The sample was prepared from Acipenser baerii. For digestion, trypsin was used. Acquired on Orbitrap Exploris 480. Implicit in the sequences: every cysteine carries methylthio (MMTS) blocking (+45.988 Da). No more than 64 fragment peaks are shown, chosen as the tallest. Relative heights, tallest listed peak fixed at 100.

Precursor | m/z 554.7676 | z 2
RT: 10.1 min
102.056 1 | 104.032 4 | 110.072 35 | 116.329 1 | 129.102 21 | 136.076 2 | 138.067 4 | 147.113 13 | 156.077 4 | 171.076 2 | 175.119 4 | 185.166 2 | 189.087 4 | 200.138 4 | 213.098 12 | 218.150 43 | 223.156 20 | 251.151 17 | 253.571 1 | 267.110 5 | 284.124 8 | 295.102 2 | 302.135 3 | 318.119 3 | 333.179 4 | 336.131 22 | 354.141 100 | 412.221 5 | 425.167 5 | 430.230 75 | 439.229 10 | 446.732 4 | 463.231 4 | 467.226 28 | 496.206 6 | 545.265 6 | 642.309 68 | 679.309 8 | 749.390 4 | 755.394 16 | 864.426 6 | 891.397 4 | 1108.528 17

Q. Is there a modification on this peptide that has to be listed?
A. No, there is none to report.

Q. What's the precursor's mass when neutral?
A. With 1.00728 as the proton mass, (m/z − 1.00728) × 2 = 1107.521 Da.

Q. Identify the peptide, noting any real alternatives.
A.
1. SEHIPDPDAK - firm

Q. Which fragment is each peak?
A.
m/z 147.113: y1+
m/z 218.150: y2+
m/z 333.179: y3+
m/z 430.230: y4+
m/z 545.265: y5+
m/z 642.309: y6+
m/z 755.394: y7+
m/z 446.732: y8++
m/z 354.141: b3+
m/z 467.226: b4+
m/z 679.309: b6+
m/z 891.397: b8+
m/z 129.102: y1-H2O+
m/z 200.138: y2-H2O+
m/z 412.221: y4-H2O+
m/z 336.131: b3-H2O+
m/z 189.087: a2+
m/z 439.229: a4+
m/z 1108.528: parent+
m/z 223.156: HI-CO internal
m/z 251.151: HI internal
m/z 267.110: EH internal
m/z 284.124: PDA internal
m/z 425.167: PDPD internal
m/z 463.231: HIPD internal
m/z 496.206: PDPDA internal
m/z 102.056: immonium E
m/z 110.072: immonium H